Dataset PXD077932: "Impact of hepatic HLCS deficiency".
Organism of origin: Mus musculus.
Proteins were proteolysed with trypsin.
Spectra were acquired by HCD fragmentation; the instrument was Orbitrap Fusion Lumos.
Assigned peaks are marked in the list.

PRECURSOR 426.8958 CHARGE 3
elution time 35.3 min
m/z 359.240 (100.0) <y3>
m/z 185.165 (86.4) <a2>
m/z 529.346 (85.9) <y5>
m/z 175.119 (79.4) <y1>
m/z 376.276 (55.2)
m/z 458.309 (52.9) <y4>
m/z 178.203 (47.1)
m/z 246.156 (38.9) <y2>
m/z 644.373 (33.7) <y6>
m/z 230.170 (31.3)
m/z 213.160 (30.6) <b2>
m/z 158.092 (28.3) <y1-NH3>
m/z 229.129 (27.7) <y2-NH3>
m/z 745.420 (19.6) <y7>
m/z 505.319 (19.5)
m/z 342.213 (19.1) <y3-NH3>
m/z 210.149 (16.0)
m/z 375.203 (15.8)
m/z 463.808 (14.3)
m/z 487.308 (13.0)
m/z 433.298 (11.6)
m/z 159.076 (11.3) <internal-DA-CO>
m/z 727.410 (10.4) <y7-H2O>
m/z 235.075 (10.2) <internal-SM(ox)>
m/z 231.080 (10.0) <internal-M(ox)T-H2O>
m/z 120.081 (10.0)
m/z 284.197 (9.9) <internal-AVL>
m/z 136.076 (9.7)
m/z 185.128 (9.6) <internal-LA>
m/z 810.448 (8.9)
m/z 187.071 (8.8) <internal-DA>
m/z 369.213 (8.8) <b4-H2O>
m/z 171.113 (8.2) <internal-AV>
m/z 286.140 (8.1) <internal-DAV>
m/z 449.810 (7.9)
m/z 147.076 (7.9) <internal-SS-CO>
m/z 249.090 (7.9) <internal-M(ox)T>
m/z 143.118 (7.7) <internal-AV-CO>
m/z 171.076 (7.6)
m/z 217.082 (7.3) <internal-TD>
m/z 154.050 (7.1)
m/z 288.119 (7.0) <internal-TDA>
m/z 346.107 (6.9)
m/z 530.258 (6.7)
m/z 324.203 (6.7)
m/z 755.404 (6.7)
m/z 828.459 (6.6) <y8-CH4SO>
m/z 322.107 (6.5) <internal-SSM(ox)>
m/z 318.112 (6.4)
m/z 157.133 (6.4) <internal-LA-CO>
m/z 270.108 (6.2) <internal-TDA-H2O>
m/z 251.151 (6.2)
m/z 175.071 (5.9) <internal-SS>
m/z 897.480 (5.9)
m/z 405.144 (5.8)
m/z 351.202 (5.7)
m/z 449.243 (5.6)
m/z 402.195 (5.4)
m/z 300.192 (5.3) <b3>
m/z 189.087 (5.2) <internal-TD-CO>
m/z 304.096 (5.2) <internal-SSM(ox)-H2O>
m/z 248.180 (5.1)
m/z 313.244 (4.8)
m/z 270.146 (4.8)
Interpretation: VLSSM(ox)TDAVLAR
Match confidence: 0.99
PTMs: oxidation on M5; Elemental formula: C53H95N15O19S; Matched intensity: 69%; Protein: Ornithine transcarbamylase, mitochondrial (Otc, P11725); Residues: 130-141; Taxon: Mus musculus